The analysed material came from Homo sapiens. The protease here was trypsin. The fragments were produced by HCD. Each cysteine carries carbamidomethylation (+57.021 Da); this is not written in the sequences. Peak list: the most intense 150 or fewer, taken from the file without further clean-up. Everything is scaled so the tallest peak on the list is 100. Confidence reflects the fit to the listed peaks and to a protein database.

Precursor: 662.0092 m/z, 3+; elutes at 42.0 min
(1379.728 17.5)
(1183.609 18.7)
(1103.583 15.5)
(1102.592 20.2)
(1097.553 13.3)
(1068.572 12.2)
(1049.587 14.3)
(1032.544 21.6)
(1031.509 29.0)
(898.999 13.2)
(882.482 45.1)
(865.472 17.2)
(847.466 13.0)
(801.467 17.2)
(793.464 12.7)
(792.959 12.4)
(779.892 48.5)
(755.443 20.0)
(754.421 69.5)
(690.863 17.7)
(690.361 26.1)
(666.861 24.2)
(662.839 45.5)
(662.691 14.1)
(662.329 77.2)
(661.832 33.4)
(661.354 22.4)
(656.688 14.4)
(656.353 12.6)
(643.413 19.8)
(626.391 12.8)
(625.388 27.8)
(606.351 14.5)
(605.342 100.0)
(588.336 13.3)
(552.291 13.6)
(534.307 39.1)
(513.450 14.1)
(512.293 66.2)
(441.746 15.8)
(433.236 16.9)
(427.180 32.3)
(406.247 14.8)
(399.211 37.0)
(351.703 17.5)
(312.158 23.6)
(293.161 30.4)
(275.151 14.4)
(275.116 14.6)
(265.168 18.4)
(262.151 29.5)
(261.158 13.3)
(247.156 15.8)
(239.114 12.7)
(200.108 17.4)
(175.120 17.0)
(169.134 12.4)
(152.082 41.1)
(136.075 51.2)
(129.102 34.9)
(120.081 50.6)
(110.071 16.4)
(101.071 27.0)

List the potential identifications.
#1 (ac)-HLLQAPVDDAQEILHSR: near certain, 99%

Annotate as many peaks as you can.
immonium Q at 101.071, immonium H at 110.071, a1 at 152.082, y1 at 175.120, y3++ at 200.108, y2 at 262.151, a2 at 265.168, b2-H2O at 275.151, b2 at 293.161, internal-PVD at 312.158, b6++ at 351.703, y3 at 399.211, b3 at 406.247, internal-PVDD at 427.180, y7-NH3++ at 433.236, y7++ at 441.746, y4 at 512.293, b4 at 534.307, b5 at 605.342, y5 at 625.388, y5 13C at 626.391, y12++ at 690.361, y12++ 13C at 690.863, y6 at 754.421, b7 at 801.467, y7-NH3 at 865.472, y7 at 882.482, b9 at 1031.509

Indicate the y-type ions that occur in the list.
y1, y2, y3, y4, y5, y6, y7 and y12.